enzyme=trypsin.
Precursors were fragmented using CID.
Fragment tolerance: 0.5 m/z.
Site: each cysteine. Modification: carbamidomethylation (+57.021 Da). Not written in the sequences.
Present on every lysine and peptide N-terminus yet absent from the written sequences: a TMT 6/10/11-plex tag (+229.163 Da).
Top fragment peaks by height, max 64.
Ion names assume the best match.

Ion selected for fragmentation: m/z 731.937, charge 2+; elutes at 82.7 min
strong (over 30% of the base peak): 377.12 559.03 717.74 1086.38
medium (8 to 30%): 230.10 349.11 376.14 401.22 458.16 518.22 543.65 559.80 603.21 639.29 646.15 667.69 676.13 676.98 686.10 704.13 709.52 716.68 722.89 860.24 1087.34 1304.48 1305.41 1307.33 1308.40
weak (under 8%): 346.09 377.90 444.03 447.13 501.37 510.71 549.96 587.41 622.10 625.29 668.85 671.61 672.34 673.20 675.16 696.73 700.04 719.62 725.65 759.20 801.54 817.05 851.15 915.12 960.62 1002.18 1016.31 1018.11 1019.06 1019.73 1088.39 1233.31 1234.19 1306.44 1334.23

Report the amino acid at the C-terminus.
Lysine, symbol K.

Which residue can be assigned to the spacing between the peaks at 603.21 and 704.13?
The residue mass of threonine (T) is 101.05, which matches the gap of 100.92.

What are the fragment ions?
y1: 376.14
y2: 447.13
y3: 518.22
y4: 646.15
y5: 759.20
y6: 860.24
y8: 1086.38
y8^2: 543.65
b1: 377.12
b3: 603.21
b4: 704.13
b5: 817.05
b7: 1016.31
b4-H2O: 686.10
a1: 349.11
a4: 676.13
prec-H2O^2: 722.89

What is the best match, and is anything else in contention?
FPETIQAAK
Estimated confidence: 99%